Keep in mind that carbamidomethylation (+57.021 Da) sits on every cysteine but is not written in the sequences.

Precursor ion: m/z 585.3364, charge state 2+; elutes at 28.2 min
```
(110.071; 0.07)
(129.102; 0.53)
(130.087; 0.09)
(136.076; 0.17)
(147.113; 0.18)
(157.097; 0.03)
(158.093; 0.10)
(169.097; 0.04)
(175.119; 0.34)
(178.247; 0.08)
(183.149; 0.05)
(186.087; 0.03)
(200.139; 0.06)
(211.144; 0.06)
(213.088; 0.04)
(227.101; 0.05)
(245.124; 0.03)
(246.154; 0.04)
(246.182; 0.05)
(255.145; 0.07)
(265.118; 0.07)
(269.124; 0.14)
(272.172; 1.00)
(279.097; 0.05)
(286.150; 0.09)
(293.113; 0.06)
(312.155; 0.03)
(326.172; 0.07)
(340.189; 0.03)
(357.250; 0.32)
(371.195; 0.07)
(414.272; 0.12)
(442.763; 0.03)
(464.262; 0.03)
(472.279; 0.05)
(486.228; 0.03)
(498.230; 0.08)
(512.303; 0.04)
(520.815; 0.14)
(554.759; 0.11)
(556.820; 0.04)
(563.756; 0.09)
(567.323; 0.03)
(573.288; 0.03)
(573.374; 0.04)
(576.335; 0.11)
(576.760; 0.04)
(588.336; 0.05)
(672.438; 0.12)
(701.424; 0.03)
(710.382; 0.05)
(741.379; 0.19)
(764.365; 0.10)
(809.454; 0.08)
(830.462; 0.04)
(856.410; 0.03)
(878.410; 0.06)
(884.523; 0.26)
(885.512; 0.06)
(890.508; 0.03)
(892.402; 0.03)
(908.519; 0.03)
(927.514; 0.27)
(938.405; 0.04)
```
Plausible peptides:
1) ERPDVLVVSR [0.99]
Mods: none
Theoretical neutral mass: 1168.6564 Da
Error: +1.6 ppm
Intensity explained: 27%
Observed mass: 1168.658 Da
Order not fixed by the main ion series: P3-D4
What each peak is: 175.119 -> y(1); 573.374 -> y(5); 672.438 -> y(6); 884.523 -> y(8); 442.763 -> y(8)++; 520.815 -> y(9)++; 286.150 -> b(2); 498.230 -> b(4); 710.382 -> b(6); 809.454 -> b(7); 908.519 -> b(8); 158.093 -> y(1)-NH3; 245.124 -> y(2)-NH3; 512.303 -> y(9)-NH3++; 269.124 -> b(2)-NH3; 890.508 -> b(8)-H2O; 576.335 -> prec-H2O++; 312.155 -> int PDV

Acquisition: The origin of the sample is Moorella thermoacetica ATCC 39073. Conditions of this sample: strain: ATCC 39073. The proteins were cleaved with trypsin. MS instrument: Orbitrap Fusion Lumos | fragmentation: HCD.